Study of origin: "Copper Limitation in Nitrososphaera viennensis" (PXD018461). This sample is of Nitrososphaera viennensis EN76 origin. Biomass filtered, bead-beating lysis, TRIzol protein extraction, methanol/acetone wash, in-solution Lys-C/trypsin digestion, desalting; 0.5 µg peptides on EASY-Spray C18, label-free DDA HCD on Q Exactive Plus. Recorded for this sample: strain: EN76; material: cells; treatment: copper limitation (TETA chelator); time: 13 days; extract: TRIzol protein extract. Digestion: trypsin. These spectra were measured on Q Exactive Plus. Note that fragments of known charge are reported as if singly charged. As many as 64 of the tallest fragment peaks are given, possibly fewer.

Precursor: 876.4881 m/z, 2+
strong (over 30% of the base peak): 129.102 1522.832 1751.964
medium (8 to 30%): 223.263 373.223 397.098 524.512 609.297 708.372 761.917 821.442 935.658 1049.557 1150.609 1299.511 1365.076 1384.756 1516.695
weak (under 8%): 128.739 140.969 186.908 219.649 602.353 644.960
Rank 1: TKPFKTEVLVSPSYR
Confidence: 90%
Mods: none | Formula: C81H130N20O23 | Monoisotopic mass: 1750.9618 Da | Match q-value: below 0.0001 | Protein: Putative CRISPR-associated protein Cas5d (cas5-1, A0A060HR59) | Residues: 94-108 | Protein's organism: Nitrososphaera viennensis | Order not fixed by the main ion series: T1-K2, P3-K5, E7-V8, S11-R15
Fragment annotation: parent+ (1751.96), y13+ (1522.83), y5+ (609.30), y10+ (1150.61), y9+ (1049.56), y6+ (708.37), y7+ (821.44), y13++ (761.92), int KPF (373.22)